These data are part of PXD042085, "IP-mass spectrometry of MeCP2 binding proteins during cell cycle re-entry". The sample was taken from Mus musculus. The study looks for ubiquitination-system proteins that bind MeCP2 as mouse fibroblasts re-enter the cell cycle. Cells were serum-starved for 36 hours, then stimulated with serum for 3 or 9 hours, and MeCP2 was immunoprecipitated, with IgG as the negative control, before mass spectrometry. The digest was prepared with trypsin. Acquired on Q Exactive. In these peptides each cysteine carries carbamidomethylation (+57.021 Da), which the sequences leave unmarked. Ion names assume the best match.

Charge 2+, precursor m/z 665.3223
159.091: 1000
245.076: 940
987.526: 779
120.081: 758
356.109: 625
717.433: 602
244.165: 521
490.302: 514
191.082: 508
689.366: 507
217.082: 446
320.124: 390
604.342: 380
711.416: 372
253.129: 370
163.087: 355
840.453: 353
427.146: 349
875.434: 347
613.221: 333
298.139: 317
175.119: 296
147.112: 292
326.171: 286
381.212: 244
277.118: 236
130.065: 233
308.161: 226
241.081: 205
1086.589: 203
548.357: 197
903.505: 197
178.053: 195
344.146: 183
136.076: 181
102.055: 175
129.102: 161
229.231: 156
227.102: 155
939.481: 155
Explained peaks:
147.11	y1 +K
490.30	y4 +PFV
604.34	y5 +N
717.43	y6 +I
903.51	y7 +W
241.08	b2 +[Gln->pyro-Glu]-QE
356.11	b3 +D
427.15	b4 +A
613.22	b5 +W
129.10	y1-H2O
102.06	immonium E
120.08	immonium F
159.09	immonium W
ID: [Gln->pyro-Glu]-QEDAWINPFVK
Match confidence: 90%
Calculated monoisotopic mass: 1328.6401 Da; Error: -7.6 ppm; Share of listed intensity explained: 38%; Backbone bonds with an ion: 7 of 10; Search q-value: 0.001; Source protein: Trinucleotide repeat-containing gene 6A protein (Tnrc6a, Q3UHK8); Protein's organism: Mus musculus